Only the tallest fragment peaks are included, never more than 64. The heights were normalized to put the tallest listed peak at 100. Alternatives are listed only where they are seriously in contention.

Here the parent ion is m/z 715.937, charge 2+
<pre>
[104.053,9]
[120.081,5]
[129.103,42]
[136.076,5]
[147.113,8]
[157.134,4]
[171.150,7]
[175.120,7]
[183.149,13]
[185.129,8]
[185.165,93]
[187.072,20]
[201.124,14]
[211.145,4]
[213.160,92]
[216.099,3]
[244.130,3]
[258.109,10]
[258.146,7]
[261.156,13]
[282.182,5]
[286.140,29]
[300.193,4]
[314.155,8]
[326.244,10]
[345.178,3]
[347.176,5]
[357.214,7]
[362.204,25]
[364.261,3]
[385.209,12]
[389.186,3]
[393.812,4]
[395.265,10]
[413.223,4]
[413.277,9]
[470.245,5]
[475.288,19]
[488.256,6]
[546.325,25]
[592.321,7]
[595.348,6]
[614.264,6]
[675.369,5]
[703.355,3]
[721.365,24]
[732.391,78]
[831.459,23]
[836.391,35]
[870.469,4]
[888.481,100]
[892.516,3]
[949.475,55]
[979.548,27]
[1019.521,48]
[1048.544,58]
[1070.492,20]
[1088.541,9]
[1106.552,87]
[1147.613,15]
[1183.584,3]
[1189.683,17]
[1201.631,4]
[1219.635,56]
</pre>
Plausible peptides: {"KIPISFEVTGVLK": "strong, 90%"}
Calculated mass: 1429.8545 Da | Cleavages seen: 4 of 12 | Observed mass: 1429.859 Da
Fragment ions: 120.081: Imm-F | 129.103: y1-H2O | 147.113: y1 | 300.193: y6-NH3 2+ | 595.348: y11 2+ | 892.516: y8 | 979.548: y9 | 1189.683: y11
Likely also present: IVLSMGVGEALTNK, charge 2, m/z 716.40; its peaks: 213.160: b2 | 261.156: y2 | 326.244: b3 | 362.204: y3 | 413.277: b4 | 475.288: y4 | 546.325: y5 | 675.369: y6 | 732.391: y7 | 831.459: y8 | 888.481: y9 | 1019.521: y10 | 1106.552: y11 | 1219.635: y12

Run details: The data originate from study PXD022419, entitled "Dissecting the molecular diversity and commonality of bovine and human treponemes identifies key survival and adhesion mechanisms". Cell pellets lysed in SDS/DTT with heating and sonication, FASP digestion with trypsin, desalted; nanoLC on a 50 cm C18 column with a 90 min gradient; Q Exactive data-dependent top-10 HCD. Recorded for this sample: organism: Treponema phagedenis; material: cell pellet. Proteins were digested with trypsin. The spectra were recorded on Q Exactive.